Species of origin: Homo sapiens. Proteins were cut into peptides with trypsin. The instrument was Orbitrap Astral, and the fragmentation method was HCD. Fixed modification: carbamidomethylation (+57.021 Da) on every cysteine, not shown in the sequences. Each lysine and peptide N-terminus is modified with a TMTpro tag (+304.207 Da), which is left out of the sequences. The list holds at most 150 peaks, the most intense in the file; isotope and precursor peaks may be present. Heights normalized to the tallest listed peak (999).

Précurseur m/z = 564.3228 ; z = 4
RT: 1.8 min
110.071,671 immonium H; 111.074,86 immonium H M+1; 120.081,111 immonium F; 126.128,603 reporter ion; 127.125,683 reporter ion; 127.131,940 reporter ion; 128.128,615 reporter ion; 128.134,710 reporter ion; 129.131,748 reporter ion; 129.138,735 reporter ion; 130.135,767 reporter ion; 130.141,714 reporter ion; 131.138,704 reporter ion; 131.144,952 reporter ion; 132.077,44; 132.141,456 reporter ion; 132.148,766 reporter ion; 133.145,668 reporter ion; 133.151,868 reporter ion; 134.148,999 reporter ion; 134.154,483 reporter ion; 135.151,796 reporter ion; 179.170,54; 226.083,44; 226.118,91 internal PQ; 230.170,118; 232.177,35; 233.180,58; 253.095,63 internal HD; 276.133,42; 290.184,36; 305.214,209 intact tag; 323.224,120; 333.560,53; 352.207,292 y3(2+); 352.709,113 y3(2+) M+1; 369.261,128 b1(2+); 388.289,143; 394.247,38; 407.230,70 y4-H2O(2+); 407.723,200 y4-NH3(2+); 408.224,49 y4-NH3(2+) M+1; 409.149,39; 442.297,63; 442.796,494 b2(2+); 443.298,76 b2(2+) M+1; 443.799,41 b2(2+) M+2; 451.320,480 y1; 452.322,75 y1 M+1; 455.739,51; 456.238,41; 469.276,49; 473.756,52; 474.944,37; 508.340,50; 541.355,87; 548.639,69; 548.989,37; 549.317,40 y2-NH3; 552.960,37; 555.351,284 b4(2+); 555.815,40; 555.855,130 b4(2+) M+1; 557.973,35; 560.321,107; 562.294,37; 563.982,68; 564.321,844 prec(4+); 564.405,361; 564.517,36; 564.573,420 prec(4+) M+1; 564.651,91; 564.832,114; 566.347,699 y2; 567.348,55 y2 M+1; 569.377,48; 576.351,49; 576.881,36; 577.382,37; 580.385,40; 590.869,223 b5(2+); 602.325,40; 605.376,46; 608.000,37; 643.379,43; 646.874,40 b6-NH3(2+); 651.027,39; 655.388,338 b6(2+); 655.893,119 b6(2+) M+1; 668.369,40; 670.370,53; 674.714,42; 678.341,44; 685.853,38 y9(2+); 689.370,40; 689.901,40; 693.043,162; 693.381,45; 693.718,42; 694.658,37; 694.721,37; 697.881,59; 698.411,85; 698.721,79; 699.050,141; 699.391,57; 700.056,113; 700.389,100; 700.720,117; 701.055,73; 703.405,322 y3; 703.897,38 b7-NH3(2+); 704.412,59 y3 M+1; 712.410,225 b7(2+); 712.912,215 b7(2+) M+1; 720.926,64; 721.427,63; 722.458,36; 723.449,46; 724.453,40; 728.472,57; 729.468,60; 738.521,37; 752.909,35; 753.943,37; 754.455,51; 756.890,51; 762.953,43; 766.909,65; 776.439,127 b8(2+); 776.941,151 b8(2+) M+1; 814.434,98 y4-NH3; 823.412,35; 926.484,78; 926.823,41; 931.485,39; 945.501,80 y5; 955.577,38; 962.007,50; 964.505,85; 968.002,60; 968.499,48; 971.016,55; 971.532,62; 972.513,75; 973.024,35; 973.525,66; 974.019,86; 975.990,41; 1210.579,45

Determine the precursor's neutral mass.
That works out to 2253.262 Da: (m/z − 1.00728) × 4.

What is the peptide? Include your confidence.
KFPQAENQHDK
Certainty: near certain, 99%

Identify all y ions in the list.
y1, y2, y3, y5 and y9.

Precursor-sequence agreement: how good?
From the calculated m/z, 564.3245, an error of -2.9 ppm follows.